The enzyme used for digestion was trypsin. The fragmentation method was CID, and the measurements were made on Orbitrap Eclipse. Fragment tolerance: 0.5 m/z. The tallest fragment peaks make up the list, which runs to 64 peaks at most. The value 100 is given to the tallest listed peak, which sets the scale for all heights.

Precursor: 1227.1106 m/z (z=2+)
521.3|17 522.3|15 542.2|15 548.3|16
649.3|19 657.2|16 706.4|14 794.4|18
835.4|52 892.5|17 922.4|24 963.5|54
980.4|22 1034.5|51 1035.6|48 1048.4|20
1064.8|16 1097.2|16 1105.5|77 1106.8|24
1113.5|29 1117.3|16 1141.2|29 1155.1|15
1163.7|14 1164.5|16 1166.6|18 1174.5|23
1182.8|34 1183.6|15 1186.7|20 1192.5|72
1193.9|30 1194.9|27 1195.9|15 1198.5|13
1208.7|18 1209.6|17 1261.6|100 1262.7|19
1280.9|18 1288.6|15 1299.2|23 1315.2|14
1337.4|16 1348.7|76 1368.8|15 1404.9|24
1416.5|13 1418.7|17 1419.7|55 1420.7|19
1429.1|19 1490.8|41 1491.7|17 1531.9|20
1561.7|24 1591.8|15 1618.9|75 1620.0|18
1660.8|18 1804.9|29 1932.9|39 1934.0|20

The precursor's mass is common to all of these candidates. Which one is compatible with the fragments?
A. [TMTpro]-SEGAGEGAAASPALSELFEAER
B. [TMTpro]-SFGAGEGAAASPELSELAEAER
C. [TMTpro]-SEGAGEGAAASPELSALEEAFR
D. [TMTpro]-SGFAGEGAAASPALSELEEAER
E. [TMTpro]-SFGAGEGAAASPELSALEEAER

Option C. For the b and y ions, the match counts are 19 for A, 0 for B, 23 for C, 1 for D and 0 for E.

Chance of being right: 99%
Matched peaks: b2 521.3, b4 649.3, b5 706.4, y7 or b6 835.4, b7 892.5, y8 922.4, b8 963.5, b9 1034.5, b10 1105.5, y10 1164.5, b11-H2O 1174.5, b11 1192.5, y11 1261.6, y11 isotope 1262.7, y12 1348.7, b13 1418.7, y13 1419.7, y13 isotope 1420.7, y14 1490.8, y14 isotope 1491.7, b14 1531.9, y15 1561.7, y16 1618.9, y16 isotope 1620.0, y18 1804.9, y20 1932.9, y20 isotope 1934.0